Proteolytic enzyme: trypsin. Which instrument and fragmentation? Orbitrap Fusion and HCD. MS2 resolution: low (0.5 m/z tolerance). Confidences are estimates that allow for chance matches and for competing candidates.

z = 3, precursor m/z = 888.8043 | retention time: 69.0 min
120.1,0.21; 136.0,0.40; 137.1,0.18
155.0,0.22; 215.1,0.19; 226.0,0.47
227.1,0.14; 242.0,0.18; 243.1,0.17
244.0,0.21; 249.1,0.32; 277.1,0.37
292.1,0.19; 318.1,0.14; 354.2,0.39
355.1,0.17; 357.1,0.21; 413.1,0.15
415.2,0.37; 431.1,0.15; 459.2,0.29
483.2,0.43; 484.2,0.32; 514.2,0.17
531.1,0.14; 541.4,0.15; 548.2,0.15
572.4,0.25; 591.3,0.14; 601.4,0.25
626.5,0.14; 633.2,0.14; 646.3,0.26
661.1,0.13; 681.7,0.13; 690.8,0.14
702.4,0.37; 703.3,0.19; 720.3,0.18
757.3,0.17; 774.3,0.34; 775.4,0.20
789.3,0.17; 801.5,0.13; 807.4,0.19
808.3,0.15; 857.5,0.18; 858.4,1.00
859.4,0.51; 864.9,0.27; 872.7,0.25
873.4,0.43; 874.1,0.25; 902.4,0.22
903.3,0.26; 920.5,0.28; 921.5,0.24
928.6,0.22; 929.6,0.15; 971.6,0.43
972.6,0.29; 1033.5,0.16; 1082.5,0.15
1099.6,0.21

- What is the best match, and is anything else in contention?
  YILQDSSIPQQEYQLGVTSVFIK(+8.01) [confident]

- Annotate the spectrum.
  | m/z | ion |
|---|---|
| 120.1 | F immonium |
| 136.0 | Y immonium |
| 155.0 | y1 |
| 249.1 | a2 |
| 277.1 | b2 |
| 415.2 | y3 |
| 514.2 | y4 |
| 601.4 | y5 |
| 633.2 | b5 |
| 702.4 | y6 |
| 720.3 | b6 |
| 774.3 | b13-H2O 2+ |
| 789.3 | b7-H2O |
| 801.5 | y7 |
| 807.4 | b7 |
| 858.4 | y8 |
| 859.4 | y8 M+1 |
| 873.4 | y15 2+ |
| 920.5 | b8 |
| 971.6 | y9 |
| 972.6 | y9 M+1 |
| 1099.6 | y10 |

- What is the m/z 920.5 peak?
  Ion b8 is the peak at m/z 920.5: the first 8 residues (YILQDSSI), charge 1+.

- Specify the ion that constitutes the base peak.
  The peak at m/z 858.4 is assigned to y8, which represents the last 8 residues (GVTSVFIK), charge 1+.